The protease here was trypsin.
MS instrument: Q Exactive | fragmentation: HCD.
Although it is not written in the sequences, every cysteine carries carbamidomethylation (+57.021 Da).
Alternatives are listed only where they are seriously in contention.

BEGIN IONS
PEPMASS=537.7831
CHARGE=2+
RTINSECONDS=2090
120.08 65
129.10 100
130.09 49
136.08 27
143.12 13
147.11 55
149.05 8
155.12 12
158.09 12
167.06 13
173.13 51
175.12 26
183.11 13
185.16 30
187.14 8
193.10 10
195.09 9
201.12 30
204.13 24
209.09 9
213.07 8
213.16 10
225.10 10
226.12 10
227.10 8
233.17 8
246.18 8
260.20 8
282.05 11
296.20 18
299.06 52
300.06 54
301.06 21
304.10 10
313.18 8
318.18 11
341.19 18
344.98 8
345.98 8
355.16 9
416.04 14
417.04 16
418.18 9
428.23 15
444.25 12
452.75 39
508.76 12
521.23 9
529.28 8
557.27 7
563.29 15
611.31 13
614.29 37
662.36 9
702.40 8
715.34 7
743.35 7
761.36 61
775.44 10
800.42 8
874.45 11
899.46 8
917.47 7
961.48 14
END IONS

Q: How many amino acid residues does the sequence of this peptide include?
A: 10 residues long.

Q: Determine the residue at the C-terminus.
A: That is lysine (K).

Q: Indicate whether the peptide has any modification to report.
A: No, none.

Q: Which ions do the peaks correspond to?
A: y1 +K at 147.11, y2 +G at 204.13, y3 +H at 341.19, y4 +S at 428.23, y5 +E at 557.27, y6 +G at 614.29, y7 +F at 761.36, y8 +I at 874.45, y9 +S at 961.48, b2 +LS at 201.12, y1-H2O at 129.10, y1-NH3 at 130.09, y7-H2O at 743.35, b2-H2O at 183.11, b3-H2O at 296.20, a2 at 173.13, precursor-NH3²⁺ at 529.28, imm F at 120.08

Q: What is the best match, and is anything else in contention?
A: LSIFGESHGK (very strong)

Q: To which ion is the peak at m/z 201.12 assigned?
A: m/z 201.12 is identified as b2, representing the first 2 residues (LS), charge 1+.